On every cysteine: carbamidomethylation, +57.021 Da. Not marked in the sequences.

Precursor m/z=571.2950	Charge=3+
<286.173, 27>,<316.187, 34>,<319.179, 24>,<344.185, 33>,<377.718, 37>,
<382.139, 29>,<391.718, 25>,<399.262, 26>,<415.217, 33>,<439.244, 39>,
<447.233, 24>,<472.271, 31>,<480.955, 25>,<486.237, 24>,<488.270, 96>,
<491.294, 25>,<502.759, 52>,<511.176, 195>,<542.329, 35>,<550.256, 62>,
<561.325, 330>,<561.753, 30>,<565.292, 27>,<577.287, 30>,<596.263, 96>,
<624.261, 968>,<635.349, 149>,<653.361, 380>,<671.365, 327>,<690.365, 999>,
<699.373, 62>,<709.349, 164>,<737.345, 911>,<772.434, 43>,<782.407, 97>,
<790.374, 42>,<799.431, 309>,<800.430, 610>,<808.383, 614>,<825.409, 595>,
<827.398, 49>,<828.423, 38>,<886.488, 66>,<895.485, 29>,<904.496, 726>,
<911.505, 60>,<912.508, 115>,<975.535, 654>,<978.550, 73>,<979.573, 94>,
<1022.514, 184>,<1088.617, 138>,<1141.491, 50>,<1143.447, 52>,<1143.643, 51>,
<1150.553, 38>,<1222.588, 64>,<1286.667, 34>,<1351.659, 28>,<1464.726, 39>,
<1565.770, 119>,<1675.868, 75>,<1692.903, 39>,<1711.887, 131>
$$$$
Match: HEDELLAK[hydroxyisobutyryl]EAELTK
Confidence: fairly high
Mods: hydroxyisobutyrylation on K8
Chemical formula: C74H122N18O28
Calculated monoisotopic mass: 1710.8676 Da
Precursor error: -2.6 ppm
Matched intensity: 63%
Cleavages seen: 10 of 13
Protein's organism: Mus musculus
Neutral mass: 1710.863 Da
Ions assigned:
690.37 y6
624.26 b5
737.35 b6
904.50 y7
975.54 y8
808.38 b7
561.33 y5
511.18 b4
1022.51 b8
709.35 a6
1088.62 y9
1565.77 b13
488.27 y8++
596.26 a5
886.49 y7-H2O
1222.59 b10
502.76 b8-H2O++
790.37 b7-H2O
1464.73 b12
415.22 int. AK[hydroxyisobutyryl]E
472.27 y4-H2O
382.14 b3
286.17 int. AK[hydroxyisobutyryl]
565.29 prec-H2O+++
399.26 int. LAK[hydroxyisobutyryl]

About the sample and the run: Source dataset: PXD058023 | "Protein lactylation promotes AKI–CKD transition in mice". Sample from Mus musculus. Experimental condition: material: kidney. Protease: trypsin. Run on timsTOF Pro. Where isotope peaks gave a fragment's charge, it was converted to its singly charged m/z.